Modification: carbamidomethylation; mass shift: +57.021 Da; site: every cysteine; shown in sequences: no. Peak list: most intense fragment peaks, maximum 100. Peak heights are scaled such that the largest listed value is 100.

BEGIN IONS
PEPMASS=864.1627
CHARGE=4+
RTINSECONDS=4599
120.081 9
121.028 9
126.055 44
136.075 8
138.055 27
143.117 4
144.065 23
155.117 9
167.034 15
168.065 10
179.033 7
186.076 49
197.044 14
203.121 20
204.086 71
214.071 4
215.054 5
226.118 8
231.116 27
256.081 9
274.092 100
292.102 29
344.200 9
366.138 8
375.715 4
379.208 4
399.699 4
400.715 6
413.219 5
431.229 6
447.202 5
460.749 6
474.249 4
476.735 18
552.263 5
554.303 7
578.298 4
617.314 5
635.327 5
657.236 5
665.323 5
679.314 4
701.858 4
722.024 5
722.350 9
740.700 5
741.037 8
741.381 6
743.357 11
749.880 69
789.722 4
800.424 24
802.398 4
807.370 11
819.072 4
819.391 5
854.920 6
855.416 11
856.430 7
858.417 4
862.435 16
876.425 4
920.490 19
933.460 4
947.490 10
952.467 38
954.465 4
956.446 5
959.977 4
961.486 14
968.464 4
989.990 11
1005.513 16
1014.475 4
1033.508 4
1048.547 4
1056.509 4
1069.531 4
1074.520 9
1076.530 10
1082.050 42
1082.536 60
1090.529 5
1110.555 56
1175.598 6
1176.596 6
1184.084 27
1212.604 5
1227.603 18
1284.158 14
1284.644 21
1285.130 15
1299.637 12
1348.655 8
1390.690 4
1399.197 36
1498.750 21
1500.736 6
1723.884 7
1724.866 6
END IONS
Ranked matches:
  VMLSFGPSGPTPQPPEVEFPSSRPEK + O-linked sugar of composition HexNAc1Hex1NeuAc1 (+656.228 Da) (site open) - probable, 90%
Precursor neutral mass: 3452.622 Da
Identified fragments: 800.424 = y7, 400.715 = y7(2+), 947.490 = y8 +F, 474.249 = y8(2+), 1076.530 = y9 +E, 1175.598 = y10 +V, 1498.750 = y13 +PPE, 749.880 = y13(2+), 1723.884 = y15 +PQ, 862.435 = y15(2+), 961.486 = y17(2+) +PT, 989.990 = y18(2+) +G, 1033.508 = y19(2+) +S, 1082.050 = y20(2+) +P, 1110.555 = y21(2+) +G, 740.700 = y21(3+), 1184.084 = y22(2+) +F, 789.722 = y22(3+), 1227.603 = y23(2+) +S, 1284.158 = y24(2+) +L, 856.430 = y24(3+), 231.116 = b2 +VM, 344.200 = b3 +L, 431.229 = b4 +S, 578.298 = b5 +F, 635.327 = b6 +G, 819.391 = b8 +PS, 876.425 = b9 +G, 1074.520 = b11 +PT, 1299.637 = b13 +PQ, 952.467 = y17-18(2+), 413.219 = b4-18, 617.314 = b6-18, 858.417 = b9-18, 1056.509 = b11-18, 203.121 = a2, 138.055 = HexNAc fragment, 144.065 = HexNAc fragment, 168.065 = HexNAc-2H2O, 186.076 = HexNAc-H2O, 204.086 = HexNAc, 274.092 = NeuAc-H2O, 292.102 = NeuAc, 366.138 = HexHexNAc, 657.236 = HexHexNAcNeuAc, 1399.197 = Y0(2+), 1500.736 = Y1(2+), 226.118 = internal PQ, 552.263 = internal PPEVE, 120.081 = Imm-F, 741.037 = y21(3+)+i, 1176.596 = y10+i

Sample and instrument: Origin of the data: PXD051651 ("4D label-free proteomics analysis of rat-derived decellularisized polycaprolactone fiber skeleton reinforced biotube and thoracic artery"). In terms of species, the sample is from Rattus norvegicus. Experimental condition: material: decellularized polycaprolactone fiber reinforced biotube. Digestion protease: trypsin. The instrument was Orbitrap Fusion, and the fragmentation method was HCD.